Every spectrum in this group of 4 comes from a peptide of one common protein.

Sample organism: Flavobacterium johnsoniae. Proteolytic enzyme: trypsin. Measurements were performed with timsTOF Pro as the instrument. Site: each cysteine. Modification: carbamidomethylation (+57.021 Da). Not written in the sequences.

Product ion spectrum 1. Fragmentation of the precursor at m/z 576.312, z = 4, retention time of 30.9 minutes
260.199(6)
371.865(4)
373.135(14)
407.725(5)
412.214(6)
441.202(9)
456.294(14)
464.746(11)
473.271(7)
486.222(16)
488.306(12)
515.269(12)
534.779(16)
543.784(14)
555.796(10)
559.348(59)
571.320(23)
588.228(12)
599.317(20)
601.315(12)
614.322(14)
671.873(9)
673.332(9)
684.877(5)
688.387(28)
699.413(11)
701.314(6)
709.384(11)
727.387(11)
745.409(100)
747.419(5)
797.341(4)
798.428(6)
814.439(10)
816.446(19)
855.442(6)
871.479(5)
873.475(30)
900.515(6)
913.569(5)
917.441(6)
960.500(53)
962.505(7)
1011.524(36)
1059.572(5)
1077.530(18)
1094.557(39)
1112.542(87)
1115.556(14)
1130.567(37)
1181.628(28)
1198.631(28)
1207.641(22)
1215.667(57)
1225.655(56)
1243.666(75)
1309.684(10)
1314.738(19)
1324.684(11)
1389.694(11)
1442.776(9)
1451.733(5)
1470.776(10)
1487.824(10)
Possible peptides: {"RVSIDKDNTTIVSGAGEADIIK": "99%"}
Explained peaks:
260.199,y2
373.135,int(GEAD)
407.725,b7++
456.294,b4
464.746,b8++
488.306,y4
515.269,b9++
559.348,y5
571.320,b5
671.873,b12++
688.387,y6
699.413,b6
745.409,y7
798.428,y8-H2O
814.439,b7
816.446,y8
873.475,y9
960.500,y10
1011.524,b9-H2O
1059.572,y11
1130.567,b10
1215.667,a11
1225.655,b11-H2O
1243.666,b11
1470.776,y15-H2O

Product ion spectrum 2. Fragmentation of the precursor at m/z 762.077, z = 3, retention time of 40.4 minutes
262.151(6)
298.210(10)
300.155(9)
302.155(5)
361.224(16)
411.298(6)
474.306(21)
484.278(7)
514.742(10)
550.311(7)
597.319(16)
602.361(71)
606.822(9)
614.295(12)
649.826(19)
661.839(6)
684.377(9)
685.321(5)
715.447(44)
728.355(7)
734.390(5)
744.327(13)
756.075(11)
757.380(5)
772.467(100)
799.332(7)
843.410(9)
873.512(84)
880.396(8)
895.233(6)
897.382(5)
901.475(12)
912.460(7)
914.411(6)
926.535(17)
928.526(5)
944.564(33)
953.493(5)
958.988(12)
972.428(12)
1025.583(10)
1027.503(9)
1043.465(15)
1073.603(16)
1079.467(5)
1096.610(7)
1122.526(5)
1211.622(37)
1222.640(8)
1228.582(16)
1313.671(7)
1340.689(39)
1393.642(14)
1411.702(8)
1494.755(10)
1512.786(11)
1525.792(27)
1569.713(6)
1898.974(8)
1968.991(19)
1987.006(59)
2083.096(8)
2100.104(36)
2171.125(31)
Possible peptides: {"LALADLKADNADEATGIQIVSR": "99%"}
Explained peaks:
262.151,y2
298.210,b3
300.155,int(LAD)
361.224,y3
474.306,y4
484.278,b5
597.319,b12-H2O++
602.361,y5
661.839,b13-H2O++
715.447,y6
756.075,precursor-H2O+++
772.467,y7
873.512,y8
926.535,y9-H2O
944.564,y9
953.493,b19-H2O++
1025.583,b10
1073.603,y10
1096.610,b11
1211.622,b12
1340.689,b13
1411.702,b14
1494.755,b15-H2O
1898.974,y18-NH3
1968.991,y19-H2O
1987.006,y19
2083.096,y20-NH3
2100.104,y20
2171.125,y21

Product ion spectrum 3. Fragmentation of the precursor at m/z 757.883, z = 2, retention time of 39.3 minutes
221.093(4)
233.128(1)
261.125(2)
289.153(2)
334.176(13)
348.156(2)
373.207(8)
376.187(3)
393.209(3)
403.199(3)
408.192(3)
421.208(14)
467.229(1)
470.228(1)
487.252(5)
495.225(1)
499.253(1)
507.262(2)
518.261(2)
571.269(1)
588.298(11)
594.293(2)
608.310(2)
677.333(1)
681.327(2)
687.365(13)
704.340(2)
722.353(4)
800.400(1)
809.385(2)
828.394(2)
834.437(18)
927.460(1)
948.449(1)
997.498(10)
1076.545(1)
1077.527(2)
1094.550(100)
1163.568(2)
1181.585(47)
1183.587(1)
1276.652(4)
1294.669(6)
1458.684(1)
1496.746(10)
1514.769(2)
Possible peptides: {"GYLSPYFVTNPEK": "99%"}
Explained peaks:
221.093,b2
233.128,int(PY-CO)
261.125,int(PY)
334.176,b3
348.156,int(SPY)
373.207,y3
403.199,b4-H2O
408.192,int(PYF)
421.208,b4
470.228,y4-NH3
487.252,y4
495.225,int(SPYF)
499.253,y8++
507.262,int(PYFV)
518.261,b5
571.269,y5-NH3
588.298,y5
608.310,int(PYFVT)
681.327,b6
687.365,y6
722.353,int(PYFVTN)
800.400,a7
828.394,b7
834.437,y7
927.460,b8
997.498,y8
1076.545,y9-H2O
1077.527,y9-NH3
1094.550,y9
1163.568,y10-H2O
1181.585,y10
1276.652,y11-H2O
1294.669,y11

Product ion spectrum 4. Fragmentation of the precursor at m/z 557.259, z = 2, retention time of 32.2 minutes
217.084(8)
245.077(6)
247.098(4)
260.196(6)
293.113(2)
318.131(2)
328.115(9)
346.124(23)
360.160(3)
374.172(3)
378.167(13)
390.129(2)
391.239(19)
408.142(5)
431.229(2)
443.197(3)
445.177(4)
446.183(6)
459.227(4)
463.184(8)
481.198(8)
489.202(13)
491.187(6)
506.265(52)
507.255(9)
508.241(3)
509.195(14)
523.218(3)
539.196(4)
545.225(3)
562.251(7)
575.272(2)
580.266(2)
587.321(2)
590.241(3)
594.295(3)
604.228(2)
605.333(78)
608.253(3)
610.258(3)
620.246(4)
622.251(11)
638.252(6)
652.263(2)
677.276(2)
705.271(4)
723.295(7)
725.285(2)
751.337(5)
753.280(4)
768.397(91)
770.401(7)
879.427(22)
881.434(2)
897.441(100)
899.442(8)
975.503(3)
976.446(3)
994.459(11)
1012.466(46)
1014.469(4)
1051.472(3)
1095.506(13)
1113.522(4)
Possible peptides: {"TDEYVDMLK": "99%"}
Explained peaks:
217.084,b2
245.077,int(DE)
260.196,y2
293.113,int(EY)
318.131,a3
328.115,b3-H2O
346.124,b3
360.160,int(DML)
378.167,int(YVD)
390.129,int(DEY-H2O)
391.239,y3
408.142,int(DEY)
459.227,int(VDML)
491.187,b4-H2O
506.265,y4
509.195,b4
580.266,a5
587.321,y5-H2O
590.241,b5-H2O
605.333,y5
608.253,b5
705.271,b6-H2O
723.295,b6
768.397,y6
879.427,y7-H2O
897.441,y7
994.459,y8-H2O
1012.466,y8
1113.522,precursor

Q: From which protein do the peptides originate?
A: Chaperonin GroEL (groEL, A5FIV1).

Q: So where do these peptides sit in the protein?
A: GYLSPYFVTNPEK (198-210), RVSIDKDNTTIVSGAGEADIIK (322-343), LALADLKADNADEATGIQIVSR (424-445), TDEYVDMLK (482-490).

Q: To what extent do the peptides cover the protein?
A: A total of 66 of 543 residues (12%).